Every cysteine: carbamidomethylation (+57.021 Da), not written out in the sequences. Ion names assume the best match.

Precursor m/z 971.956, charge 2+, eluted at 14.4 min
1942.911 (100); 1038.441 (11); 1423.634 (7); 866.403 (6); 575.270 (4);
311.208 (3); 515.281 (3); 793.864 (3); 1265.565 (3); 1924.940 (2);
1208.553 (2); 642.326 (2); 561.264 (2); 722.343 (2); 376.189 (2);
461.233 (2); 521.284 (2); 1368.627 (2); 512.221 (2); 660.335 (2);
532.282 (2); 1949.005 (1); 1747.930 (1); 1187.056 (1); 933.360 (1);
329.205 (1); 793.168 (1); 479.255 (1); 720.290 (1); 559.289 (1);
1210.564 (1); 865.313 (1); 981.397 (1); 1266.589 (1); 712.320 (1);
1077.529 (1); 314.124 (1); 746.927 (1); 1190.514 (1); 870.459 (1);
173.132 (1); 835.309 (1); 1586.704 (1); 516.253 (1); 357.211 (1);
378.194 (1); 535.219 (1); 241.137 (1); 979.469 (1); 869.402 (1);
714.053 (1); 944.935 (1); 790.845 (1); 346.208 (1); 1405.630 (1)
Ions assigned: y3 (346.208), b4 (357.211), y4 (461.233), b6-H2O (559.289), y5 (575.270), b7-H2O (660.335), y15++ (712.320), y6 (722.343), y16++ (793.864), y8 (866.403), y10 (1038.441), b12 (1077.529), y12-H2O (1190.514), y12 (1208.553), y13 (1265.565), b15 (1368.627), y15-H2O (1405.630), y15 (1423.634), y16 (1586.704), p (1942.911)
Ranked matches:
* VGTVYGTGGLGDGSFNDQAK: 0.99
Modifications: none
Monoisotopic mass: 1941.9068 Da
Share of listed intensity explained: 75%
Cleavages seen: 10 of 19
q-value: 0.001
Taxon: Halobacterium salinarum
Residues whose order the peaks leave open: V1-V4, G6-T7, G9-L10, G11-D12, G13-S14, Q18-K20

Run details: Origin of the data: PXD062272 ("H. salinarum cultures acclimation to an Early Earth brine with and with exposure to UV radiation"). Species sampled: Halobacterium salinarum NRC-1. Cell envelopes isolated by ultracentrifugation and sucrose gradient; proteins isolated by methanol/chloroform/water extraction, then reduced, alkylated, trypsin-digested and C18-desalted; reversed-phase UHPLC on ESI-Q-TOF (maXis II), positive mode, data-dependent MS/MS. Sample conditions: strain: NRC-1; material: cell envelope extract; extract: cell envelope proteins, tryptic digest. Digestion protease: trypsin. Recorded on maXis.